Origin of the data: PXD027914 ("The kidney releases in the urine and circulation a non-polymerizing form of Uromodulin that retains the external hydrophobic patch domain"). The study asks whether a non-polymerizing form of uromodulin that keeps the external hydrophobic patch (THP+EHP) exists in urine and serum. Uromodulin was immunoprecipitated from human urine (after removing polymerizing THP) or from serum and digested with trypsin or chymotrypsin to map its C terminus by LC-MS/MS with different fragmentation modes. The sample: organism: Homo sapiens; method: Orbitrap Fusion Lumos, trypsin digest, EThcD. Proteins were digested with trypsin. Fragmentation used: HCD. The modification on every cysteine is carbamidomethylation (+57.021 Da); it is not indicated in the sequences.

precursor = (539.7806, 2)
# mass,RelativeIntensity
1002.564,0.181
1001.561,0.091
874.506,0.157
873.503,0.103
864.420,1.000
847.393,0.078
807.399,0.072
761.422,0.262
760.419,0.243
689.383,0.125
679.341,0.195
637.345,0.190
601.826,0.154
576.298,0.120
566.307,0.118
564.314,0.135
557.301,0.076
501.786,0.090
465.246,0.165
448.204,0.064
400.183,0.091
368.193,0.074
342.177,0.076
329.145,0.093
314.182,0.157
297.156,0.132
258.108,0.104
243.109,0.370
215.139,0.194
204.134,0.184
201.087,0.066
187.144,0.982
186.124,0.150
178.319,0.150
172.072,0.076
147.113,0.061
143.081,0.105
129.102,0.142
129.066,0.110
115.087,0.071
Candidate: TLGQDVGNFK [0.99]
Bond coverage: 6 of 9
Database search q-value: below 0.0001
Annotation:
129.102 y1-18
147.113 y1
172.072 int(GN)
187.144 a2
215.139 b2
400.183 int(GQDV)
465.246 y4
564.314 y5
679.341 y6
807.399 y7
847.393 y8-17
864.420 y8